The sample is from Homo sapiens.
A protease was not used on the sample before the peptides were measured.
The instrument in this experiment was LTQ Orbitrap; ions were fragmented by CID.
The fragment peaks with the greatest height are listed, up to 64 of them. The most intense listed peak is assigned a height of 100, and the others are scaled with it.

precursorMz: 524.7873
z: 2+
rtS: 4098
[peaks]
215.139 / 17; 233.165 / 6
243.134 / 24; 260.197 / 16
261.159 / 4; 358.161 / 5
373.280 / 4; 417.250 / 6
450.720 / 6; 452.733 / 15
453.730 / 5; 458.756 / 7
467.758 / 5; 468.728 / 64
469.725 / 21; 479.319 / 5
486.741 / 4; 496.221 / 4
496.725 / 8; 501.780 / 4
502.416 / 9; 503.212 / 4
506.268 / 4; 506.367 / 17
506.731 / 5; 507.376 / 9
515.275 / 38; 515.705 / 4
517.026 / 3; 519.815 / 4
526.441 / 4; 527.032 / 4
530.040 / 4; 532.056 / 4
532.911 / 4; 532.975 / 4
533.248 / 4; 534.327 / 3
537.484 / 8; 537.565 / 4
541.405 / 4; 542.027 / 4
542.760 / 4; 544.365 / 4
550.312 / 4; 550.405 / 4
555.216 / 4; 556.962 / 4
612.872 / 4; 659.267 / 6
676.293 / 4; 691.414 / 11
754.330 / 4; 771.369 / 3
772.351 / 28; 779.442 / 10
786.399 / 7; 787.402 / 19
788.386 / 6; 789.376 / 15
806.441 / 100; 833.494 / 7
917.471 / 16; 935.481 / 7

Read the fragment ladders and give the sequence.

A neutral mass of 1047.560 Da follows from the precursor at m/z 524.7873 with charge 2+.

y ladder, read from the C-terminal end, beginning with water plus a proton (19.018):
y2 260.197: +241.179 = a gap that could be K + L/I
y3 373.280: +113.083 = L/I
y ion 691.414: +318.134 = unidentified residues
y ion 806.441: +115.027 = D
y ion 935.481: +129.040 = E
Subtracting the last y ion from MH+: 113.09 = L/I

b ions, from the N-terminus, starting at a proton (1.007):
b2 243.134: +242.127 = a gap that could be E + L/I, or K + N
b3 358.161: +115.027 = D
b ion 676.293: +318.132 = unidentified residues
b ion 789.376: +113.083 = L/I
b ion 917.471: +128.095 = K
Step from the final b ion to the whole peptide (MH+ - H2O): 113.09 = L/I

So far the sequence reads LED<318.132>LKL, with masses in place of the unread parts. Each L may be isoleucine.

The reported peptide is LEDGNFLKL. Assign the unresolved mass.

GNF weighs 318.133, for the gap of 318.132.
Whole peptide: calculated 1047.560 Da, measured 1047.560.

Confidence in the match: 99%
Peak identities: {"215.139": "a2", "233.165": "internal-FL-CO", "243.134": "b2", "260.197": "y2", "261.159": "internal-FL", "358.161": "b3", "373.280": "y3", "659.267": "b6-NH3", "676.293": "b6", "691.414": "y6", "771.369": "b7-H2O", "772.351": "b7-NH3", "789.376": "b7", "806.441": "y7", "917.471": "b8", "935.481": "y8"}